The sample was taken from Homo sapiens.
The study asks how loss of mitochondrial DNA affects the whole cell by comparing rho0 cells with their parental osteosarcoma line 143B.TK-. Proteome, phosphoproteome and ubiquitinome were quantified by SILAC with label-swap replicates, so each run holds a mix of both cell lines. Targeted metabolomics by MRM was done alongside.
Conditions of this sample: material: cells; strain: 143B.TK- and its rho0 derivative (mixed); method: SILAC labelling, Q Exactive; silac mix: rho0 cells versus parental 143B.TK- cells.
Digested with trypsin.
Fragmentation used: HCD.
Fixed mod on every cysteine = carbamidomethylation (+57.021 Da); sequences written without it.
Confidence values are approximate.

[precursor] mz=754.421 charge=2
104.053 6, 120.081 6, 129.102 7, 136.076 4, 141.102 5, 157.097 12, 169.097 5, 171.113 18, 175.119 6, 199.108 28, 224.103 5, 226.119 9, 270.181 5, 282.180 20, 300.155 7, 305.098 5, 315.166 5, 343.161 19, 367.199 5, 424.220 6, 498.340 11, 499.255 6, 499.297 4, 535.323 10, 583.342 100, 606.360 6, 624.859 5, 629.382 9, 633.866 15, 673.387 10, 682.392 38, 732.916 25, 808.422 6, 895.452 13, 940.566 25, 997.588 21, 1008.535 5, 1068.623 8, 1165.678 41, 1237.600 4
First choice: [+43.0058]-TPTPAGPTIMPLIR
Match probability: 99%
PTMs: carbamylation on the N-terminus
Formula: C67H114N18O19S
Cleavages seen: 9 of 13
From protein: KH domain-containing RNA-binding protein QKI (QKI, Q96PU8)
Stretches of unproven order: P7-I9, P11-I13
Annotation:
* 175.119 = y1
* 498.340 = y4
* 629.382 = y5
* 940.566 = y8
* 997.588 = y9
* 499.297 = y9++
* 1068.623 = y10
* 1165.678 = y11
* 583.342 = y11++
* 633.866 = y12++
* 682.392 = y13++
* 343.161 = b3
* 624.859 = y12-H2O++
* 673.387 = y13-H2O++
* 224.103 = b2-H2O
* 315.166 = a3
* 141.102 = internal PA-CO
* 169.097 = internal PA
* 171.113 = internal PT-CO
* 199.108 = internal PT
* 226.119 = internal PAG
* 367.199 = internal PTPA
* 424.220 = internal PTPAG
* 104.053 = immonium M